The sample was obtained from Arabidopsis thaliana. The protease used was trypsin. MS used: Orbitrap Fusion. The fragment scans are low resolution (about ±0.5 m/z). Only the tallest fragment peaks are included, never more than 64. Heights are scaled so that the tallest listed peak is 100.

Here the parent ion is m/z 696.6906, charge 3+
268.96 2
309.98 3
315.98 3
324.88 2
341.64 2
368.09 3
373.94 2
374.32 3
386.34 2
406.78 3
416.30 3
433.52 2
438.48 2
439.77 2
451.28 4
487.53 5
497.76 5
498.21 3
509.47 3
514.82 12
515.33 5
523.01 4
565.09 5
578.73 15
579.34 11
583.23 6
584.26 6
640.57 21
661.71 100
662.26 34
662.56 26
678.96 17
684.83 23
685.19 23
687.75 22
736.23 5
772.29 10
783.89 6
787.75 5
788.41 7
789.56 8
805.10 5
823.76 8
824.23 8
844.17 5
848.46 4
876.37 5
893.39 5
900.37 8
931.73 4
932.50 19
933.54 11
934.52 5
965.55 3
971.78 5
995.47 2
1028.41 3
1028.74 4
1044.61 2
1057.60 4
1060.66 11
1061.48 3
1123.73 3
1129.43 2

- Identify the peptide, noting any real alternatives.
  KQEEEQQQQGSSTLINLK - very strong, 99%

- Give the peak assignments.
  b12-H2O 2+ = 685.19 | y9 = 932.50 | b9 2+ = 578.73 | b8 2+ = 514.82 | y10 = 1060.66 | y9 iso1 = 933.54 | b6 = 772.29 | b7 = 900.37 | y7 = 788.41 | y3 = 374.32 | b8 = 1028.41 | b4-NH3 = 498.21 | y10 iso1 = 1061.48